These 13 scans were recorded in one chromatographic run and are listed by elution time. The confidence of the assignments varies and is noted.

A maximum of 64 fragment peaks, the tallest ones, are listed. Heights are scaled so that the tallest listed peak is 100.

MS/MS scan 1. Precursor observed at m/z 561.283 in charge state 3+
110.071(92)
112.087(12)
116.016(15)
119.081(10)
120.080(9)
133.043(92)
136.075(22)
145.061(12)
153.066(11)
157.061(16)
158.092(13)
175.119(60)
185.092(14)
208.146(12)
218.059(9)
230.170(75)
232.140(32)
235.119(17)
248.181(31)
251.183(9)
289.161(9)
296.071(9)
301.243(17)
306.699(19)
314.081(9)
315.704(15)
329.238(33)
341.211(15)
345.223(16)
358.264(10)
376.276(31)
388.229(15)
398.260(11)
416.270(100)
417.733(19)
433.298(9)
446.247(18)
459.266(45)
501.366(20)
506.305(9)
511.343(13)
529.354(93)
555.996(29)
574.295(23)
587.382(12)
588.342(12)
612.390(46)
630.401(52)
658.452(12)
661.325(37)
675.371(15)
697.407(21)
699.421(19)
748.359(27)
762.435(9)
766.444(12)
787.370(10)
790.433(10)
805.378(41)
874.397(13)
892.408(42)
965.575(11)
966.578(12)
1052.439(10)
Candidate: (+229.16)-VSITC(+57.02)SGSSN(+0.98)NIGR [0.95]
Intensity explained: 60%; Measured neutral mass: 1680.827 Da
Matched peaks: 112.087 (imm. R-NH3); 133.043 (imm. C(cam)); 145.061 (internal-SG); 158.092 (y1-NH3); 175.119 (y1); 230.170 (tag ion); 232.140 (y2); 301.243 (a1); 329.238 (b1); 345.223 (y3); 398.260 (b2-H2O); 416.270 (b2); 459.266 (y4); 511.343 (b3-H2O); 529.354 (b3); 574.295 (y5); 612.390 (b4-H2O); 630.401 (b4); 661.325 (y6); 748.359 (y7); 762.435 (a5); 787.370 (y8-H2O); 790.433 (b5); 805.378 (y8); 874.397 (y9-H2O); 892.408 (y9); 1052.439 (y10)

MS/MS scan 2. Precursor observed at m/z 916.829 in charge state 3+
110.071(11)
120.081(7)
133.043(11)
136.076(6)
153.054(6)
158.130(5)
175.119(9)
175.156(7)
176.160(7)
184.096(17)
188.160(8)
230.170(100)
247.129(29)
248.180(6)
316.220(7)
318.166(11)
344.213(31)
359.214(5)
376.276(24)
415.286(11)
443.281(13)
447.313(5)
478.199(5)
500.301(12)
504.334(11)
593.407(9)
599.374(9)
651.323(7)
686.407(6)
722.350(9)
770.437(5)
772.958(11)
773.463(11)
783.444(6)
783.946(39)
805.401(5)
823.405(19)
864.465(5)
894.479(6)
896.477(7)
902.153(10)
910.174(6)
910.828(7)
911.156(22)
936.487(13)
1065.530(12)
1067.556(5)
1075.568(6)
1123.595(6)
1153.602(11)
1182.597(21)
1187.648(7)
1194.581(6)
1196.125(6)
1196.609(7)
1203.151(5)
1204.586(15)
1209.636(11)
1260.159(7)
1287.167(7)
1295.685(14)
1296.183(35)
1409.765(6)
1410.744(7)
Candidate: (+229.16)-NVGVSFYADK(+229.16)PEVTQEQK(+229.16) plus a sodium ion in place of a proton (+21.982 Da), site not determined [0.90]
Measured neutral mass: 2747.465 Da
Matched peaks: 120.081 (imm. F); 136.076 (imm. Y); 230.170 (tag ion); 316.220 (a1); 344.213 (b1); 376.276 (y1); 415.286 (a2); 443.281 (b2); 500.301 (b3); 504.334 (y2); 599.374 (b4); 686.407 (b5); 770.437 (b10(2+)); 783.946 (y9(2+)); 894.479 (b12(2+)); 910.828 (precursor-H2O(3+)); 911.156 (precursor-NH3(3+)); 1067.556 (b8); 1075.568 (y14(2+)); 1153.602 (y16(2+)); 1182.597 (b9); 1203.151 (y17(2+)); 1209.636 (y8)

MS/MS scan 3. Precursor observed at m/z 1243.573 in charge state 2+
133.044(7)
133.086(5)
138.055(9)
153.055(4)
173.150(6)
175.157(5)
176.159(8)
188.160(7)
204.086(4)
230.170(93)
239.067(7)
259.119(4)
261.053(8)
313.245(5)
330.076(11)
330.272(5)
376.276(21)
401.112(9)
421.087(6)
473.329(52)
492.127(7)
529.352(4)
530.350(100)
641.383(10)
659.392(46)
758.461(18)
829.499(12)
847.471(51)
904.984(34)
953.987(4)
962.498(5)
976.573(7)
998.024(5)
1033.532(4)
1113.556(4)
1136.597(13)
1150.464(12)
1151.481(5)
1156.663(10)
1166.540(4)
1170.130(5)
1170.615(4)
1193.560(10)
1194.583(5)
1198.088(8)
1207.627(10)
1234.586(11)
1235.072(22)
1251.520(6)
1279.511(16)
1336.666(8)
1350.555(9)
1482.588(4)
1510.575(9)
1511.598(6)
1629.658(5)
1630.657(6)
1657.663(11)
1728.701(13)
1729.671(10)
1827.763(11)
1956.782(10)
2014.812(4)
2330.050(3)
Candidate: (+229.16)-C(+57.02)C(+57.02)AADDK(+100.02)EAC(+57.02)FAVEGPK(+229.16) [0.90]
Intensity explained: 65%; Taxon: Bos taurus; Measured neutral mass: 2485.131 Da
Matched peaks: 133.044 (imm. C(cam)); 230.170 (tag ion); 376.276 (y1); 473.329 (y2); 530.350 (y3); 641.383 (y4-H2O); 659.392 (y4); 758.461 (y5); 829.499 (y6); 976.573 (y7); 1136.597 (y8); 1150.464 (b7); 1207.627 (y9); 1234.586 (precursor-H2O(2+)); 1235.072 (precursor-NH3(2+)); 1251.520 (a8); 1279.511 (b8); 1336.666 (y10); 1350.555 (b9); 1482.588 (a10); 1510.575 (b10); 1629.658 (a11); 1630.657 (a11 iso1); 1657.663 (b11); 1728.701 (b12); 1827.763 (b13); 1956.782 (b14)

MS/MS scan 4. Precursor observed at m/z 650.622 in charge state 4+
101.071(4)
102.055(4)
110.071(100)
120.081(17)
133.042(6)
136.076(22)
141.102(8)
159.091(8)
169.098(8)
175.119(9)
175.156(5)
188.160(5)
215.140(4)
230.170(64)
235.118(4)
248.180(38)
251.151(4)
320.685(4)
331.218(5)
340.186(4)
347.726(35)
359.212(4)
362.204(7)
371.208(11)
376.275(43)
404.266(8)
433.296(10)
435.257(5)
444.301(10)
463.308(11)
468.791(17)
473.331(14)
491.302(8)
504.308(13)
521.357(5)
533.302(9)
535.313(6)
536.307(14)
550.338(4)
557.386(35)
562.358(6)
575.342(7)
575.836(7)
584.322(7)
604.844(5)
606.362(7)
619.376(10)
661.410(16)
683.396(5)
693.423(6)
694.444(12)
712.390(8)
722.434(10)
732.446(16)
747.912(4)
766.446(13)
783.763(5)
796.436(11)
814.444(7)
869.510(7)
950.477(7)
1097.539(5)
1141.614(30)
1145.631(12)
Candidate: (+229.16)-TLLHLEAPAAGSPLEHAGLDK(+229.16) with an M+1 precursor [0.99]
Intensity explained: 55%; Taxon: Bos taurus; Measured neutral mass: 2598.459 Da (M+1 peak)
Matched peaks: 102.055 (imm. E); 110.071 (imm. H); 141.102 (internal-AP-CO); 169.098 (internal-AP); 230.170 (tag ion); 251.151 (internal-LH); 331.218 (b1); 340.186 (internal-PLE); 347.726 (b4(2+)); 376.275 (y1); 404.266 (b5(2+)); 435.257 (y6(2+)); 444.301 (b2); 468.791 (b6(2+)); 491.302 (y2); 504.308 (b7(2+)); 557.386 (b3); 604.844 (y9(2+)); 661.410 (y4); 694.444 (b4); 712.390 (y12(2+)); 732.446 (y5); 747.912 (y13(2+)); 796.436 (y14(2+)); 869.510 (y6)

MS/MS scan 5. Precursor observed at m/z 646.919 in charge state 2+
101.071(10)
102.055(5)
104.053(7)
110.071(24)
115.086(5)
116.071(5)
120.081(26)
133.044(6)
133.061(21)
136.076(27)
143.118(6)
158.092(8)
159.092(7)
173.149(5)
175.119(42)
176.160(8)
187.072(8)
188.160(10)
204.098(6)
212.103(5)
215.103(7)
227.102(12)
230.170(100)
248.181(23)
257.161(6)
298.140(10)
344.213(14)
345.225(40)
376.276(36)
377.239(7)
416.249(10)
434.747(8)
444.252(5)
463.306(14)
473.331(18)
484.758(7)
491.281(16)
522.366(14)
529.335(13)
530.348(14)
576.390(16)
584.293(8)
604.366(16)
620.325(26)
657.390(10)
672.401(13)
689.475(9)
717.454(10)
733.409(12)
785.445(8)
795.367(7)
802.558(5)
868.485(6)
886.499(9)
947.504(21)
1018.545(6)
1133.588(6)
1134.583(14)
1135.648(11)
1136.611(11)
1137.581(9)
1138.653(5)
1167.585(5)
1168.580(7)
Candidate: (+229.16)-NFLILSK(+229.16) [0.99]
Intensity explained: 30%; Taxon: Bos taurus; Measured neutral mass: 1291.823 Da
Matched peaks: 120.081 (imm. F); 230.170 (tag ion); 344.213 (b1); 376.276 (y1); 463.306 (y2); 491.281 (b2); 576.390 (y3); 604.366 (b3); 689.475 (y4); 717.454 (b4); 802.558 (y5)

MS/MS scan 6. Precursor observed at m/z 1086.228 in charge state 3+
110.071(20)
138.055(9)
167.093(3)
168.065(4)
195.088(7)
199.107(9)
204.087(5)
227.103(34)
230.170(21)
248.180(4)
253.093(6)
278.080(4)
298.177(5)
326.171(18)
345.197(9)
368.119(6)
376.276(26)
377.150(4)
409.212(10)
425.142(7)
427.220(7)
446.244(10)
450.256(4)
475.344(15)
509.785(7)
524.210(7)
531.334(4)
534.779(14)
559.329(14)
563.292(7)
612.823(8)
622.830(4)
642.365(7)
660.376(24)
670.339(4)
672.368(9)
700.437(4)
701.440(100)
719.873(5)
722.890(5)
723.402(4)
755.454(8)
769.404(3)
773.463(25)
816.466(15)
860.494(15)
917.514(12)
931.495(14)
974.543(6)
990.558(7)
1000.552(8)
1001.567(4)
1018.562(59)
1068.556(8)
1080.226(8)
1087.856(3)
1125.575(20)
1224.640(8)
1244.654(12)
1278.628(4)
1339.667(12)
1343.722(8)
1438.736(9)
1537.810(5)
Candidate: no reliable match
Measured neutral mass: 3255.662 Da

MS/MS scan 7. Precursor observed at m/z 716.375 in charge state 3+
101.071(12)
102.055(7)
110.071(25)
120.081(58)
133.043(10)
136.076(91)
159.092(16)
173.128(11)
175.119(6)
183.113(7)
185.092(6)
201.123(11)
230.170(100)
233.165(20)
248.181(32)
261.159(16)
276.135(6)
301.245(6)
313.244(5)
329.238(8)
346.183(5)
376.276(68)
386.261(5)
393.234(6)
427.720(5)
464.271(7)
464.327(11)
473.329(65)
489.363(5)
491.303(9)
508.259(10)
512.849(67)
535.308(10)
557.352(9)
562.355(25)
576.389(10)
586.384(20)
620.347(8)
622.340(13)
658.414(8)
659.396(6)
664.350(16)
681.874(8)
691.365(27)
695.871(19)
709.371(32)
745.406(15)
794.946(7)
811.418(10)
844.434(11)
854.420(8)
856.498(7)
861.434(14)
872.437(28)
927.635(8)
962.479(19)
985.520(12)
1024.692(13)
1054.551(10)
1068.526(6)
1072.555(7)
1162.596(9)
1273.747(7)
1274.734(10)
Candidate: (+229.16)-YAASSYLSLTD(-18.01)SDWK(+229.16) [0.35] or (+229.16)-YAASSYLSLTDSD(-18.01)WK(+229.16) [0.35] or (+229.16)-YAASSYLSLTDS(-18.01)DWK(+229.16) [0.20]
Measured neutral mass: 2146.103 Da
Matched peaks (top candidate): 136.076 (imm. Y); 159.092 (imm. W); 230.170 (tag ion); 376.276 (y1); 393.234 (b1); 464.271 (b2); 535.308 (b3); 562.355 (y2); 622.340 (b4); 691.365 (b5-H2O); 709.371 (b5); 854.420 (b6-H2O); 861.434 (y5); 872.437 (b6); 962.479 (y6); 985.520 (b7); 1054.551 (b8-H2O); 1072.555 (b8); 1162.596 (y8)

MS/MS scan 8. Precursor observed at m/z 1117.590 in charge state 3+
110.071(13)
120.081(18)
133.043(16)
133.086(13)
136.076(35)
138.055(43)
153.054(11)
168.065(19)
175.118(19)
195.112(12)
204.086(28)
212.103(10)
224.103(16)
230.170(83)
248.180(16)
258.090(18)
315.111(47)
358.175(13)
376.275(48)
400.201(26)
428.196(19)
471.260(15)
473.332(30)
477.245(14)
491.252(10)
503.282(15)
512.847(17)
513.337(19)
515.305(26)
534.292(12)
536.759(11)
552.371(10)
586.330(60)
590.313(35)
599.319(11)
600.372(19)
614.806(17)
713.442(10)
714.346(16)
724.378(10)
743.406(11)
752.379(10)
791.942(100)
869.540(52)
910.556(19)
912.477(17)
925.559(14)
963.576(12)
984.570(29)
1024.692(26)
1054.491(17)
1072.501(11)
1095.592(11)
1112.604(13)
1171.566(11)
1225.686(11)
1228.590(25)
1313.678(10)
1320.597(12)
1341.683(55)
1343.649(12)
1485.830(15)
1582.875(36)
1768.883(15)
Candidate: (+229.16)-WSSPPQC(+57.02)VGLPC(+57.02)GLPPYIQN(+0.98)GVISHK(+229.16) [0.99]
Intensity explained: 62%; Taxon: Bos taurus; Measured neutral mass: 3349.748 Da
Matched peaks: 110.071 (imm. H); 133.043 (imm. C(cam)); 136.076 (imm. Y); 195.112 (internal-PP); 230.170 (tag ion); 258.090 (internal-PC(+57.02)); 315.111 (internal-PC(+57.02)G); 358.175 (internal-PPY); 376.275 (y1); 428.196 (internal-GLPC(+57.02)); 471.260 (internal-LPPY); 503.282 (b2); 513.337 (y2); 590.313 (b3); 599.319 (internal-PPYIQ); 600.372 (y3); 713.442 (y4); 714.346 (internal-PPYIQN(+0.98)); 743.406 (y11(2+)); 791.942 (y12(2+)); 869.540 (y6); 912.477 (b6); 984.570 (y7); 1054.491 (b7-H2O); 1072.501 (b7); 1095.592 (y8-NH3); 1112.604 (y8); 1171.566 (b8); 1225.686 (y9); 1228.590 (b9); 1313.678 (a10); 1341.683 (b10); 1485.830 (y11); 1582.875 (y12); 1768.883 (b14)

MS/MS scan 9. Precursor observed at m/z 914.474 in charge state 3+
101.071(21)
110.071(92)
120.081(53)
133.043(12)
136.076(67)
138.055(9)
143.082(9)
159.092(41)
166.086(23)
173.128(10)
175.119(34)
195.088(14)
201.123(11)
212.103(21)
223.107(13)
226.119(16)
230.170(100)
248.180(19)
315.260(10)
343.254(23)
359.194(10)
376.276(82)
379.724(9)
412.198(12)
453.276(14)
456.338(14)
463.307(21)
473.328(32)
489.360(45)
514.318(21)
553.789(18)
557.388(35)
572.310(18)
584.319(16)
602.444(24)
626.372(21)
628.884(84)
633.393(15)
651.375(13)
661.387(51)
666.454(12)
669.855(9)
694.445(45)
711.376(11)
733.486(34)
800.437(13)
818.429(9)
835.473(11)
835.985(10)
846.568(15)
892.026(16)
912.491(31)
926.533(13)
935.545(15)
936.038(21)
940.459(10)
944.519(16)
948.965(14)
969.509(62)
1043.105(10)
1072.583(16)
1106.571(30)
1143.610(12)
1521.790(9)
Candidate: (+229.16)-LGNFPWQAYTN(+0.98)IHGPGGGALLGDR [0.65] or (+229.16)-LGNFPWQAYTNIHGPGGGALLGDR with an M+1 precursor [0.25]
Taxon: Bos taurus; Measured neutral mass: 2740.400 Da
Matched peaks (top candidate): 101.071 (imm. Q); 110.071 (imm. H); 120.081 (imm. F); 136.076 (imm. Y); 159.092 (imm. W); 175.119 (y1); 212.103 (internal-GPG); 230.170 (tag ion); 315.260 (a1); 343.254 (b1); 412.198 (internal-PWQ); 514.318 (b3); 553.789 (y12(2+)); 633.393 (a4); 661.387 (b4); 912.491 (y10); 944.519 (b6); 969.509 (y11); 1072.583 (b7); 1106.571 (y12); 1143.610 (b8)

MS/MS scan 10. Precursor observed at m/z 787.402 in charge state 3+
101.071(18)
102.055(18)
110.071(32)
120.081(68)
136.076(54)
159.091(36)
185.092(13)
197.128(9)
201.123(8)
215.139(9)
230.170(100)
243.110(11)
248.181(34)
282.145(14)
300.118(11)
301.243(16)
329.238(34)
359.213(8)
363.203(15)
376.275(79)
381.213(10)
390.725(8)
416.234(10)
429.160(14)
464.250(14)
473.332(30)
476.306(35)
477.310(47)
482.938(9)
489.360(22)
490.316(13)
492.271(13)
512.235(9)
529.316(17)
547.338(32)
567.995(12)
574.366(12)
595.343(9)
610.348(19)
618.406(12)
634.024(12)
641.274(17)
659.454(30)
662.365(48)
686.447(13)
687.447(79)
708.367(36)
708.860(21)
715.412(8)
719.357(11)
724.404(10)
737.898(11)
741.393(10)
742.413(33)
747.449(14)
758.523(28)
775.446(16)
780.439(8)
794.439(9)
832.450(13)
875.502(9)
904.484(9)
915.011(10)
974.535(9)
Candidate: (+229.16)-YYYIAAEEISWDYSK(+229.16) with an M+1 precursor [0.35]
Measured neutral mass: 2359.184 Da (M+1 peak)
Matched peaks: 102.055 (imm. E); 136.076 (imm. Y); 159.091 (imm. W); 230.170 (tag ion); 376.275 (y1); 464.250 (y5(2+)); 719.357 (b3); 741.393 (y4); 832.450 (b4); 974.535 (b6)

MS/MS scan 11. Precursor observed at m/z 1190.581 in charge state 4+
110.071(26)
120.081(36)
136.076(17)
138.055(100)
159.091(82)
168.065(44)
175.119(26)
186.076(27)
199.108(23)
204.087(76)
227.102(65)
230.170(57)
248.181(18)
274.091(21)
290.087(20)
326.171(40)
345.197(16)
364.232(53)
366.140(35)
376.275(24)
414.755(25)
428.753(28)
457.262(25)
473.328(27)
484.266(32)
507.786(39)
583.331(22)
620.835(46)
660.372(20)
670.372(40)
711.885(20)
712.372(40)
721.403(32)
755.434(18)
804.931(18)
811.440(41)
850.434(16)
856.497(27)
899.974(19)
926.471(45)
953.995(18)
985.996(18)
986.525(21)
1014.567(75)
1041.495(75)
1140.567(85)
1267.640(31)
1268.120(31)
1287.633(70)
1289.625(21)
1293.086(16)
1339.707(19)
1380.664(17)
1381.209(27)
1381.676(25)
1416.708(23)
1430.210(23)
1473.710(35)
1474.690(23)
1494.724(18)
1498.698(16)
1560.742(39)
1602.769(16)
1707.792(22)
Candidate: (+229.16)-DTLM(+15.99)ITGTPEVTC(+57.02)VVVNVGHDNPEVQFSWFVDDVEVHTAR with an M+1 precursor [0.40] or (+229.16)-DTLM(+15.99)ITGTPEVTC(+57.02)VVVNVGHDN(+0.98)PEVQFSWFVDDVEVHTAR [0.30] or (+229.16)-DTLM(+15.99)ITGTPEVTC(+57.02)VVVN(+0.98)VGHDNPEVQFSWFVDDVEVHTAR [0.10] or (+229.16)-DTLM(+15.99)ITGTPEVTC(+57.02)VVVNVGHDNPEVQ(+0.98)FSWFVDDVEVHTAR [0.05]
Measured neutral mass: 4758.295 Da (M+1 peak)
Matched peaks (top candidate): 110.071 (imm. H); 120.081 (imm. F); 159.091 (imm. W); 175.119 (y1); 230.170 (tag ion); 326.171 (internal-PEV); 345.197 (b1); 484.266 (y4); 583.331 (y5); 712.372 (y6); 811.440 (y7); 856.497 (b6-CH4SO); 926.471 (y8); 1014.567 (b8-CH4SO); 1041.495 (y9); 1140.567 (y10); 1287.633 (y11); 1473.710 (y12); 1560.742 (y13)

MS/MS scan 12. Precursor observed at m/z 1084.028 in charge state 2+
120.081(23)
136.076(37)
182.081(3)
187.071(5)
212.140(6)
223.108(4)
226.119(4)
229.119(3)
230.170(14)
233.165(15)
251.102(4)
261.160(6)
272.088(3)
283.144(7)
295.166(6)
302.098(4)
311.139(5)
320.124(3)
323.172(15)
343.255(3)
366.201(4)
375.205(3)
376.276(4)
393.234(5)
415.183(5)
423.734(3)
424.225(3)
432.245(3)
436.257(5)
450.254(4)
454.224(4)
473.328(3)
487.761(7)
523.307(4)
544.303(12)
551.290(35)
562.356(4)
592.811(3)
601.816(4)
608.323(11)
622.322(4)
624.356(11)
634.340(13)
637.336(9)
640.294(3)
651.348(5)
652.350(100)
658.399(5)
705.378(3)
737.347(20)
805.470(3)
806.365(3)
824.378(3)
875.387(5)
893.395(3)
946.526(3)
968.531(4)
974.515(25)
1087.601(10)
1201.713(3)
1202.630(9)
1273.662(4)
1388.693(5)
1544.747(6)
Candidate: (+229.16)-YGTTPPQLDADSSYFLY [0.99]
Intensity explained: 68%; Taxon: Bos taurus; Measured neutral mass: 2166.041 Da
Matched peaks: 120.081 (imm. F); 136.076 (imm. Y); 182.081 (y1); 187.071 (internal-DA); 223.108 (internal-SY-CO); 226.119 (internal-PQ); 229.119 (internal-LD); 230.170 (tag ion); 233.165 (internal-FL-CO); 251.102 (internal-SY); 261.160 (internal-FL); 283.144 (internal-YF-CO); 295.166 (y2); 302.098 (internal-DAD); 311.139 (internal-YF); 323.172 (internal-PPQ); 393.234 (b1); 415.183 (internal-LDAD); 424.225 (y3-H2O); 432.245 (b2-H2O); 436.257 (internal-PPQL); 450.254 (b2); 523.307 (a3); 622.322 (internal-PPQLDA); 624.356 (a4); 634.340 (b4-H2O); 640.294 (internal-PQLDAD); 652.350 (b4); 946.526 (a7); 974.515 (b7); 1087.601 (b8); 1202.630 (b9); 1273.662 (b10); 1388.693 (b11); 1544.747 (b13-H2O)

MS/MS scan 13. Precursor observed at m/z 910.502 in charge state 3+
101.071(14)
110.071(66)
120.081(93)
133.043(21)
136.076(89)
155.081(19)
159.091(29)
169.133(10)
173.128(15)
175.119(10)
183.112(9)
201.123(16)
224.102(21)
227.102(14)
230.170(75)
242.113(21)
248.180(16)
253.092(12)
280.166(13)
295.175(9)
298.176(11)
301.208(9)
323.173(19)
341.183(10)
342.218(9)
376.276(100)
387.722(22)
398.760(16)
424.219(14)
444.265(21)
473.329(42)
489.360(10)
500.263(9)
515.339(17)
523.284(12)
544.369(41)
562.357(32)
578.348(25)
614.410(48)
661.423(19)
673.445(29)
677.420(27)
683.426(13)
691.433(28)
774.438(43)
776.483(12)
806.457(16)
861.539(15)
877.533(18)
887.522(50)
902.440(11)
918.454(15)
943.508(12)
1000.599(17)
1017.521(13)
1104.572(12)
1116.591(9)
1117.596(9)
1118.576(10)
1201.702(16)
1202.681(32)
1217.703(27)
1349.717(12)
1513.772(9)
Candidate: (+229.16)-ATLVC(+57.02)LISDFYPGSVTVVW(+15.99)K(+229.16) [0.55] or (+229.16)-ATLVC(+57.02)LISDFYP(+15.99)GSVTVVWK(+229.16) [0.15]
Measured neutral mass: 2728.484 Da
Matched peaks (top candidate): 120.081 (imm. F); 133.043 (imm. C(cam)); 136.076 (imm. Y); 155.081 (internal-PG); 159.091 (imm. W); 173.128 (internal-IS-CO); 183.112 (internal-IS-H2O); 201.123 (internal-IS); 224.102 (internal-PGS-H2O); 230.170 (tag ion); 242.113 (internal-PGS); 301.208 (b1); 341.183 (internal-PGSV); 376.276 (y1); 515.339 (b3); 578.348 (y2); 614.410 (b4); 677.420 (y3); 774.438 (b5); 776.483 (y4); 877.533 (y5); 887.522 (b6); 1000.599 (b7); 1202.681 (b9); 1217.703 (y9); 1349.717 (b10)

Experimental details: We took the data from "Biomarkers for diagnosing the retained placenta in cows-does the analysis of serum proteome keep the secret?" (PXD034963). This one is from Bos taurus. The study asked whether the serum proteome of dairy cows reveals biomarkers of retained placenta. Serum collected 12-24 h after calving from 9 cows with retained placenta and 6 with physiologic puerperium was compared by TMT-labelled LC-MS/MS, with each run holding five samples plus a pooled internal standard. The sample: material: serum; time: 12-24 h after calving; mixed groups: retained placenta and physiologic puerperium samples plus pooled internal standard. Digestion was done with trypsin. Mass spectrometer used: Q Exactive.